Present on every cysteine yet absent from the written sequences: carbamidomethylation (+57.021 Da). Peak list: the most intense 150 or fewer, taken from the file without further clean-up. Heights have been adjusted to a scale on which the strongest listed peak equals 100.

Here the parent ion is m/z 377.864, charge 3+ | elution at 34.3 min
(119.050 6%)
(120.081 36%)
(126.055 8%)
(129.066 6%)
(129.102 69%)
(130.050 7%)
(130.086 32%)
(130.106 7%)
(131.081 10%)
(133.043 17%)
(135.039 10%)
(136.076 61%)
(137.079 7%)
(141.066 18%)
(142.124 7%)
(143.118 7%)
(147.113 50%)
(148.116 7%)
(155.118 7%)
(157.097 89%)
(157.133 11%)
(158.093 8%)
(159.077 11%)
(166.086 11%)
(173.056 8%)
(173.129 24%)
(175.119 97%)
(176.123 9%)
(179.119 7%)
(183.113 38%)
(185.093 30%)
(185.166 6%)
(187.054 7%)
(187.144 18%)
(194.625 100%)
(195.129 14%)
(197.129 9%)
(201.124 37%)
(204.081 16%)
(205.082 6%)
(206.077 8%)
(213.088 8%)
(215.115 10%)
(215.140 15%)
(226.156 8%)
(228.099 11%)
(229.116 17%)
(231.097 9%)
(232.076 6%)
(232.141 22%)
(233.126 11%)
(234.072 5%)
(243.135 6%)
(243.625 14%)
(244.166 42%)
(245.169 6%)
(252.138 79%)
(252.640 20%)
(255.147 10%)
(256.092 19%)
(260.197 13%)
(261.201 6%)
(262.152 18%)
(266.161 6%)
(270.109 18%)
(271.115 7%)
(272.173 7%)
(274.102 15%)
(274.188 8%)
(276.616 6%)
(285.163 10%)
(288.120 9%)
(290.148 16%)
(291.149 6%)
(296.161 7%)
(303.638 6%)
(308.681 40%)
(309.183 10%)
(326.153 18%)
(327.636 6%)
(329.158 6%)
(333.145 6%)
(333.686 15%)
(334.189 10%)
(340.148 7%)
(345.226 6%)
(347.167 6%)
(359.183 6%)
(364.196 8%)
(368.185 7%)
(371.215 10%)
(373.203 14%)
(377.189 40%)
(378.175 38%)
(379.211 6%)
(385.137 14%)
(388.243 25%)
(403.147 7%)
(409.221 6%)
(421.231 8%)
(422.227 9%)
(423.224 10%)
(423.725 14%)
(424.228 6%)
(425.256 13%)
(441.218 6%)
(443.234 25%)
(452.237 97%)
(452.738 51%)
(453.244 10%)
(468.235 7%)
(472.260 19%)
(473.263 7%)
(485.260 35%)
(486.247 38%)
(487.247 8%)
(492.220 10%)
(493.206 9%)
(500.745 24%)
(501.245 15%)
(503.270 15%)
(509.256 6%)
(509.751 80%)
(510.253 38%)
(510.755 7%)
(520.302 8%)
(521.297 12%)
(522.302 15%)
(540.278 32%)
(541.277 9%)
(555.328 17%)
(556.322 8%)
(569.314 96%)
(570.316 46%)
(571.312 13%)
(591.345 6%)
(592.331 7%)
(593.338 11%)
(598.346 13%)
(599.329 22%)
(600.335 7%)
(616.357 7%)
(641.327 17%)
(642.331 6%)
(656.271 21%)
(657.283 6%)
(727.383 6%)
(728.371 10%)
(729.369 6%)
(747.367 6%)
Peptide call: LDGTELN[+0.9840]GRR (0.99)
Calculated monoisotopic mass: 1130.5680 Da; Matched intensity: 40%; Neutral mass: 1130.570 Da; Residues the ladder does not order: G8-R9
Fragment matches: y1-NH3 158.093, y1 175.119, y1 iso1 176.123, y3++ 194.625, a2 201.124, b2 229.116, y4-NH3++ 243.625, y4++ 252.138, y4++ iso1 252.640, int(DGT-H2O) 256.092, int(GTE-H2O) 270.109, int(GTE-H2O) iso1 271.115, int(DGT) 274.102, int(GTE) 288.120, y5++ 308.681, y5++ iso1 309.183, int(N[+0.9840]GR) 329.158, y6-H2O++ 364.196, y3-NH3 371.215, y6++ 373.203, y3 388.243, int(DGTE) 403.147, y7++ 423.725, y7++ iso1 424.228, y8-H2O++ 443.234, y8++ 452.237, y8++ iso1 452.738, y8++ iso2 453.244, y4-H2O 485.260, y4-NH3 486.247, y4-NH3 iso1 487.247, y9-H2O++ 500.745, y9-H2O++ iso1 501.245, y4 503.270, y9++ 509.751, y9++ iso1 510.253, y9++ iso2 510.755, y5-NH3 599.329, y5-NH3 iso1 600.335, y5 616.357, y6-H2O 727.383, y6-NH3 728.371, y6-NH3 iso1 729.369

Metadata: The sample was prepared from Bombyx mori. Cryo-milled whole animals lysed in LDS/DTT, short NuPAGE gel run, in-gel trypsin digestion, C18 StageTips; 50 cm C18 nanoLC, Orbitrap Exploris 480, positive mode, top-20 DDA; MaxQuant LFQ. Sample conditions: material: whole animal; time: pupa, day 3 post-pupation; stage: pupa. Peptides were produced with trypsin as the protease. Fragmentation was carried out by HCD, with Orbitrap Exploris 480 as the instrument.